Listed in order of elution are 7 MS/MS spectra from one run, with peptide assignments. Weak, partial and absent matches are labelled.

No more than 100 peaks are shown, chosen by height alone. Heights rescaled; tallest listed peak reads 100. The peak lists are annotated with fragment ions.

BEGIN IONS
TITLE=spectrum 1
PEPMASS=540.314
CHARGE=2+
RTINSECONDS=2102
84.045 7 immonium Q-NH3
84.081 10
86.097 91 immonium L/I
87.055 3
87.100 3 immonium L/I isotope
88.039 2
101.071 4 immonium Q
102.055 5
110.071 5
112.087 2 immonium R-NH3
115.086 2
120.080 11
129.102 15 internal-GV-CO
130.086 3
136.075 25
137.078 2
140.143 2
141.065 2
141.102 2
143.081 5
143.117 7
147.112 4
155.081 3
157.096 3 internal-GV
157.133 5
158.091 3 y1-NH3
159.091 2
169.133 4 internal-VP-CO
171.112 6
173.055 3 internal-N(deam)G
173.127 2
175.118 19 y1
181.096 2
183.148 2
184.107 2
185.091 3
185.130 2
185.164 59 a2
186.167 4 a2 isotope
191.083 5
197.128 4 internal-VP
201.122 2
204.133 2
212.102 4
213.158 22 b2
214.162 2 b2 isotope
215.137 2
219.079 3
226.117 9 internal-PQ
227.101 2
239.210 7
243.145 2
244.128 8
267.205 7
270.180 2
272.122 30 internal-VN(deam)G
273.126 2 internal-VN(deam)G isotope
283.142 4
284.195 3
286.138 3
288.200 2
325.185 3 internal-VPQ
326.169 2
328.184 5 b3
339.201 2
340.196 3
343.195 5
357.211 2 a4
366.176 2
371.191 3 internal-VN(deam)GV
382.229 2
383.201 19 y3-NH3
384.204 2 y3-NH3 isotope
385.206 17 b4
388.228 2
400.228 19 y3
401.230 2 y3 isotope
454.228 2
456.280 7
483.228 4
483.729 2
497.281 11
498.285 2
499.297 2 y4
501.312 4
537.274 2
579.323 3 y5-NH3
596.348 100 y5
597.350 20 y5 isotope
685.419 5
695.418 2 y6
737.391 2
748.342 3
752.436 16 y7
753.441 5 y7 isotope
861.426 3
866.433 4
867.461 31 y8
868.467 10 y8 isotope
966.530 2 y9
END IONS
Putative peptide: LVN(deam)GVPVPQR - high, 99%
Mods: deamidation on N3
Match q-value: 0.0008

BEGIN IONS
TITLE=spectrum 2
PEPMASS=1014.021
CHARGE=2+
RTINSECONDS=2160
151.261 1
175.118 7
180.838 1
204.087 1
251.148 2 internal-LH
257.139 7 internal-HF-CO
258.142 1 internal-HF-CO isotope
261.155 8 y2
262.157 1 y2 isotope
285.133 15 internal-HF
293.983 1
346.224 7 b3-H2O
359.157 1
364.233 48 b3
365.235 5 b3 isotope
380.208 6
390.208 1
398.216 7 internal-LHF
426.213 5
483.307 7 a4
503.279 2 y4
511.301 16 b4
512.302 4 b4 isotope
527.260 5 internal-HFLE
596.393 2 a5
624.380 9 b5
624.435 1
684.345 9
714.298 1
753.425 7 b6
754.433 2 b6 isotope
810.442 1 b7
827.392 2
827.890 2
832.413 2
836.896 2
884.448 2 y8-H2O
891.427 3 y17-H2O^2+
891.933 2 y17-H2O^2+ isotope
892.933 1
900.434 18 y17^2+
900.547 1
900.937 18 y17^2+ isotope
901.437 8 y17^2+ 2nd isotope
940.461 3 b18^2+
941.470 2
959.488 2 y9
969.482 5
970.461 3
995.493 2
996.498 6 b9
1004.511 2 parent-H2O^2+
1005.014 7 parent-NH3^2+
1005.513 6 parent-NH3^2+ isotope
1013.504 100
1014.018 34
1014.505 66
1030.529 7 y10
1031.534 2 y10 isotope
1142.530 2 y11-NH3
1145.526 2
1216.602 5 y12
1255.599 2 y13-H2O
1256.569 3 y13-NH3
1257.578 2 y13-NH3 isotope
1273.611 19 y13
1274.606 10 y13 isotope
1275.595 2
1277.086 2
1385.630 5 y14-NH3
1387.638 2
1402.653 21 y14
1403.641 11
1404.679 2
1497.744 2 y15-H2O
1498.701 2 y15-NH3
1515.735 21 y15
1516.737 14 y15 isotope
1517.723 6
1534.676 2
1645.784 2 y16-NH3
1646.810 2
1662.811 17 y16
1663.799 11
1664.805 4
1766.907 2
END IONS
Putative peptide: LLHFLEGGEAGARGDEINK as its M+1 isotope - high, 99%
Mods: none
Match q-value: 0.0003

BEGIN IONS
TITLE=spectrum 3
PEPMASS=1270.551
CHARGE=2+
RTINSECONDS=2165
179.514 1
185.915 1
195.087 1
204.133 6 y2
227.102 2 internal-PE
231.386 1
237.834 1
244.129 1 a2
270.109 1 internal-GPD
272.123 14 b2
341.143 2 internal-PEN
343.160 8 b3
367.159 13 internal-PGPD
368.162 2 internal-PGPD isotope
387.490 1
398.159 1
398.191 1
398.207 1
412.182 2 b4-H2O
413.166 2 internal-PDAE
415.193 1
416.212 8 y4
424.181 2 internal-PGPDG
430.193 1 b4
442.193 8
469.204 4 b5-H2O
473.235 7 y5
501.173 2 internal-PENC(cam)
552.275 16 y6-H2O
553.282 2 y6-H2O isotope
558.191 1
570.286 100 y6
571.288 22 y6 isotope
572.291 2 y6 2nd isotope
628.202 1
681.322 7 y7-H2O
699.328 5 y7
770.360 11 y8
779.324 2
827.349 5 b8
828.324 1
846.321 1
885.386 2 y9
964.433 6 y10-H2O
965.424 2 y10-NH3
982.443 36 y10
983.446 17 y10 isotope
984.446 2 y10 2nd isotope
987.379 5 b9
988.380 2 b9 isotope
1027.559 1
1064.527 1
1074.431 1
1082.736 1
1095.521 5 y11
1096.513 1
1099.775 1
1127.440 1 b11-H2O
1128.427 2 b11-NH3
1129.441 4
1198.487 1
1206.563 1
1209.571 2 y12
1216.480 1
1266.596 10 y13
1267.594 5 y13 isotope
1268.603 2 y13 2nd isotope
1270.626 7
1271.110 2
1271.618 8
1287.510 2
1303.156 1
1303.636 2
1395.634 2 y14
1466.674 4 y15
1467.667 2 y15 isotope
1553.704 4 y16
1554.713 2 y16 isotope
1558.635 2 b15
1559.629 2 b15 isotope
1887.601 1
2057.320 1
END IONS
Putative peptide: (cam)-VDASGPENC(cam)SAEGNLPDAEPGPDGK - medium, 70%; or VD(cam)ASGPENC(cam)SAEGNLPDAEPGPDGK - very low, 5%

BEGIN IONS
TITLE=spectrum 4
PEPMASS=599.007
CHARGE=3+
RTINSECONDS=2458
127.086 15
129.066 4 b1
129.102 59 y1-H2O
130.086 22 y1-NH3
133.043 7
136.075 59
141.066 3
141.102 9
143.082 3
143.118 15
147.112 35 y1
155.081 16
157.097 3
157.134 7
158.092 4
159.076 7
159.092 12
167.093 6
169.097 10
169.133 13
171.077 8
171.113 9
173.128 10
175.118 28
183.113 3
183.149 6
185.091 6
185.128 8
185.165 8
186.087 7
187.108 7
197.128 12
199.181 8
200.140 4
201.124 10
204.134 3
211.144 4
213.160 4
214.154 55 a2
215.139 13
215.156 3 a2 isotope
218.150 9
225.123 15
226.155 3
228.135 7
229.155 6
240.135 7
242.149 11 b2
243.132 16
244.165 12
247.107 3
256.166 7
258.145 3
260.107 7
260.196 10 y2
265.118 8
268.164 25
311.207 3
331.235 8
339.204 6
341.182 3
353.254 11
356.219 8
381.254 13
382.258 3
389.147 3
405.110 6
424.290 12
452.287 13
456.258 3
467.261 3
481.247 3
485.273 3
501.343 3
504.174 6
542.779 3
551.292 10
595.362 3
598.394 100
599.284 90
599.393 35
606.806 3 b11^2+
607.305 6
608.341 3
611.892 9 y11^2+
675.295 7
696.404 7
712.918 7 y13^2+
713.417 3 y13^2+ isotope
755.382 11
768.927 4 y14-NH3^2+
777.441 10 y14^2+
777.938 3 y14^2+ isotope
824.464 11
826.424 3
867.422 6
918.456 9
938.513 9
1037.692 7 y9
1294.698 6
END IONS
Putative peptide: (cam)-ALESDGQANLRPIIIK - medium, 80%

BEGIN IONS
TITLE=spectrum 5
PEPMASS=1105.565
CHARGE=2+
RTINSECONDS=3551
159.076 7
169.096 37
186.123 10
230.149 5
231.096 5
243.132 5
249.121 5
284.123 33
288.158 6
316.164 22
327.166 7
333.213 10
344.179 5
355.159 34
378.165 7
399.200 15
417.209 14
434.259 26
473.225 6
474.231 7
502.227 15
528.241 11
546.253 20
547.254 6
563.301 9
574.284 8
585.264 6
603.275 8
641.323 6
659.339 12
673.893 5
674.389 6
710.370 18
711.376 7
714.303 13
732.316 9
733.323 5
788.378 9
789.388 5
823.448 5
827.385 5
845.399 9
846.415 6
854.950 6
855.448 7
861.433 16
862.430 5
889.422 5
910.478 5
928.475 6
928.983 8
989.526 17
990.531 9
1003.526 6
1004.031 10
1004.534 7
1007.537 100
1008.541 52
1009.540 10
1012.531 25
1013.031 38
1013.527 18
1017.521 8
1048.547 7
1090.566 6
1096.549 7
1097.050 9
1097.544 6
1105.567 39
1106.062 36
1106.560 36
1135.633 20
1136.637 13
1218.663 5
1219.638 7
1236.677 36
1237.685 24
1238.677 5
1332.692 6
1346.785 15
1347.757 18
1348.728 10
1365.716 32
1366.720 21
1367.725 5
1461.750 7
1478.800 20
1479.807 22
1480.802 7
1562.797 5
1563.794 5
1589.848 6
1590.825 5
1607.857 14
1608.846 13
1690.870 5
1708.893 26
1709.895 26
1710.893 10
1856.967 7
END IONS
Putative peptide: none found

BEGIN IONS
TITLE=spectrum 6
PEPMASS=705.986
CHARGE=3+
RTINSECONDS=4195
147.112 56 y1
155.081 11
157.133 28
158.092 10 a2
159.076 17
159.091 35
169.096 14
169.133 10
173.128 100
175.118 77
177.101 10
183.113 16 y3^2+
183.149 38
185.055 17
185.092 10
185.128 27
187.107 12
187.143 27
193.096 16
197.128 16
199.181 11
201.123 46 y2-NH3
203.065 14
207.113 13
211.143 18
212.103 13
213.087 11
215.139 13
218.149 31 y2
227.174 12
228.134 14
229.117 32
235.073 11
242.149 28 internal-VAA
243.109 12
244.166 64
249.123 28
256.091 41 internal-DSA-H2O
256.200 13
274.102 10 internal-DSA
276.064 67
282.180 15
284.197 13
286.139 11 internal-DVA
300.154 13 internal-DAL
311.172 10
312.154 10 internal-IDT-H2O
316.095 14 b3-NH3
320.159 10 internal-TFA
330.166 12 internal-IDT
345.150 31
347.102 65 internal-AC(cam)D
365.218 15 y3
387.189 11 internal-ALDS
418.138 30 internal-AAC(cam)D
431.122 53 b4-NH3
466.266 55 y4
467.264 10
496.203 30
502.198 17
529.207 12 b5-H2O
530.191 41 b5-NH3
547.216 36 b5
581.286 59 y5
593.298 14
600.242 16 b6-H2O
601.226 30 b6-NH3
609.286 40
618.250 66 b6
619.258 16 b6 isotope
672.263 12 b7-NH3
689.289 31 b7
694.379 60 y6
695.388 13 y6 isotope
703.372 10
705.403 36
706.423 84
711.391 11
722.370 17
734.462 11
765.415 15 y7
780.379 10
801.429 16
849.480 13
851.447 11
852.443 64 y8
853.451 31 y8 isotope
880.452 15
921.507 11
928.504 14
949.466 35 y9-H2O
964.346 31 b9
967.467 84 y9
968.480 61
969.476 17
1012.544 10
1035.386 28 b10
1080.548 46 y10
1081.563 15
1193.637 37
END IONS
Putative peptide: QGM(ox)DVAAC(cam)DALDSAIDTFAK as its M+1 isotope - high, 99%
Mods: oxidation on M3 and carbamidomethylation on C8
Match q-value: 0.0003

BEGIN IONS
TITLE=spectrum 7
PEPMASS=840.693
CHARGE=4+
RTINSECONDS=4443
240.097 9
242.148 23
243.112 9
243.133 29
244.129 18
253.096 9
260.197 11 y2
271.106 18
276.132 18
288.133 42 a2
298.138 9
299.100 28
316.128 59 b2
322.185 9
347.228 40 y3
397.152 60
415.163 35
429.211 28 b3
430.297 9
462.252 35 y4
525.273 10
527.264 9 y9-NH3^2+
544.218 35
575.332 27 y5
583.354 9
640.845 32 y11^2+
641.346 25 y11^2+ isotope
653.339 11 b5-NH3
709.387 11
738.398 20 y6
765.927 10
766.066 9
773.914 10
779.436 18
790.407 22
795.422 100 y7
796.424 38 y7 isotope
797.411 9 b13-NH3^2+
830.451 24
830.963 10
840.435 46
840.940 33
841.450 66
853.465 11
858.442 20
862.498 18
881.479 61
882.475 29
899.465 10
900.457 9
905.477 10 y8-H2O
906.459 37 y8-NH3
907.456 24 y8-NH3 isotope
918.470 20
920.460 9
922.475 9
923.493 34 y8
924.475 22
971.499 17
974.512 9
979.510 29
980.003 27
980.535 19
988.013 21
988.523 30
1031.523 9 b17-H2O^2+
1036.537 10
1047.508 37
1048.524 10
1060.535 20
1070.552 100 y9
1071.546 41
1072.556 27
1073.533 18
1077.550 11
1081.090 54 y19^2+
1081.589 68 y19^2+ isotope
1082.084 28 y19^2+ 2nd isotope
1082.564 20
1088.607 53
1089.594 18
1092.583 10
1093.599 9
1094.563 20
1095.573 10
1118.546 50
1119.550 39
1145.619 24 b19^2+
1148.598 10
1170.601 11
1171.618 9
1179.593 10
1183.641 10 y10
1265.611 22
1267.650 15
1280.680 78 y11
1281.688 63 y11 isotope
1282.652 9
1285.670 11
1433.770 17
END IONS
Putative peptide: WELLQQM(cam)NVGTRPINLEPIFQGYIDSLK - low, 55%; or WELLQQMNVGTRPINLE(cam)PIFQGYIDSLK - very low, 10%

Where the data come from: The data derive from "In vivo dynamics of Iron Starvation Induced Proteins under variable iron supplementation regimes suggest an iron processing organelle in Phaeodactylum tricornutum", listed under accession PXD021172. Organism of origin: Phaeodactylum tricornutum. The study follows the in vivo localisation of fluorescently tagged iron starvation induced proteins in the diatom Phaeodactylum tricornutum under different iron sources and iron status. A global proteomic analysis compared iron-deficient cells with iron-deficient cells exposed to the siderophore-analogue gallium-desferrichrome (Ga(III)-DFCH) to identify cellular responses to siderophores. Sample conditions: material: cells. Protein cleavage by trypsin. The mass spectrometer was Q Exactive Plus.